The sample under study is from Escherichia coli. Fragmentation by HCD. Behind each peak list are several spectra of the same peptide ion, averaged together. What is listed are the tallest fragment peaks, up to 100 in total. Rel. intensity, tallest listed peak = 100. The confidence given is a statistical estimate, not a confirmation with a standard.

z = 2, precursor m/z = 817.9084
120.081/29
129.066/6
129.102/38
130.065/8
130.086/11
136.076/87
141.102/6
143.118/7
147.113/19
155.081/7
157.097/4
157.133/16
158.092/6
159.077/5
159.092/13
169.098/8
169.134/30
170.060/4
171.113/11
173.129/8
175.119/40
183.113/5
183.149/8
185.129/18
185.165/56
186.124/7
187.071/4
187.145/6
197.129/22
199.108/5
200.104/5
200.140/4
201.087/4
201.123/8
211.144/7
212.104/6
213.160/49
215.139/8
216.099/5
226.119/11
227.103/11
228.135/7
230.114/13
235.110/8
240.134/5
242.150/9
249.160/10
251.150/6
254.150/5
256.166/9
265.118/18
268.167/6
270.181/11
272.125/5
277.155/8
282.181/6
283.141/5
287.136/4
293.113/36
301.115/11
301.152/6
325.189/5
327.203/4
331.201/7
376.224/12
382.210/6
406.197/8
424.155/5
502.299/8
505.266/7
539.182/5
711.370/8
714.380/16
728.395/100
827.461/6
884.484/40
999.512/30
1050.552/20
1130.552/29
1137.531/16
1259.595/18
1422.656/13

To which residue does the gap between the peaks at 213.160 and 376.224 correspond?
Peak-to-peak difference 163.064; matches tyrosine (Y), residue mass 163.063.

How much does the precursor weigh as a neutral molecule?
Applying (m/z − 1.00728) × 2 yields 1633.802 Da.

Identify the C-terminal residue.
Residue: arginine (R).

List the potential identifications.
VLYEMDGVPEEL(me)AR 0.99

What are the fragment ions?
175.12 is y1, 502.30 is y4, 728.40 is y6, 827.46 is y7, 884.48 is y8, 999.51 is y9, 1130.55 is y10, 1259.60 is y11, 1422.66 is y12, 213.16 is b2, 376.22 is b3, 505.27 is b4, 158.09 is y1-NH3, 711.37 is y6-NH3, 185.17 is a2, 129.10 is internal GV-CO, 157.10 is internal GV, 169.13 is internal VP-CO, 197.13 is internal VP, 199.11 is internal PE-CO, 227.10 is internal PE, 249.16 is internal LY-CO, 254.15 is internal GVP, 265.12 is internal YE-CO, 272.13 is internal DGV, 277.16 is internal LY, 293.11 is internal YE, 406.20 is internal LYE, 424.16 is internal YEM, 539.18 is internal YEMD, 136.08 is imm(Y)

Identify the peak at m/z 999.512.
Ion: y9. m/z: 999.512. Corresponds to the last 9 residues (DGVPEELAR), charge 1+.

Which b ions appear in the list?
b2, b3 and b4.